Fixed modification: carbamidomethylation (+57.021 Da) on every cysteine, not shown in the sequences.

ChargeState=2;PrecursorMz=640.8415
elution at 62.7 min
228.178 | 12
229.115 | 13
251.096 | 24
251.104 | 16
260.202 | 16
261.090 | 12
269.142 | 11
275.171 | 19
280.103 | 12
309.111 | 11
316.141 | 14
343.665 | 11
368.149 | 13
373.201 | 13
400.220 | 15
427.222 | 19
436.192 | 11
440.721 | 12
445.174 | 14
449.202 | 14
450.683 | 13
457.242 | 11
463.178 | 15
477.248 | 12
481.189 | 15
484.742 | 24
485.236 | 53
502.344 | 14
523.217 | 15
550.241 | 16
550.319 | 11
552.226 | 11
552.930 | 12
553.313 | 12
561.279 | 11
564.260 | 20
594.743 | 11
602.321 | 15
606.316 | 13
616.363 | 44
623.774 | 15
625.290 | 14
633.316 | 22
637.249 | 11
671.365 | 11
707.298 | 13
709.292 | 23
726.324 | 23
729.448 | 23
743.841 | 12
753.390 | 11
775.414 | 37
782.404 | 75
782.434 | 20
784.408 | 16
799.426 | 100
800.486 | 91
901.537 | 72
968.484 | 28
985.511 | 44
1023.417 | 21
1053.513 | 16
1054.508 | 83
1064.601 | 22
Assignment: SEYTAIDILQK
Certainty: 99%
Formula: C57H93N13O20
Order not fixed by the main ion series: S1-E2, D7-L9, Q10-K11
Peak labels:
275.171  y2
463.178  b4-H2O
481.189  b4
552.226  b5
616.363  y5
729.448  y6
800.486  y7
901.537  y8
1064.601  y9

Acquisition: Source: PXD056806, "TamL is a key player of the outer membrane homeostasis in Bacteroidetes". Sample: Flavobacterium johnsoniae. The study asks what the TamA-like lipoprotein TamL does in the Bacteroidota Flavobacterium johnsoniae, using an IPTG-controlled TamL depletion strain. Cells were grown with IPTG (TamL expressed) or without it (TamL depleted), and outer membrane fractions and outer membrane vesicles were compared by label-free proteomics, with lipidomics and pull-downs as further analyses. The digesting enzyme was trypsin. Spectra from timsTOF Pro.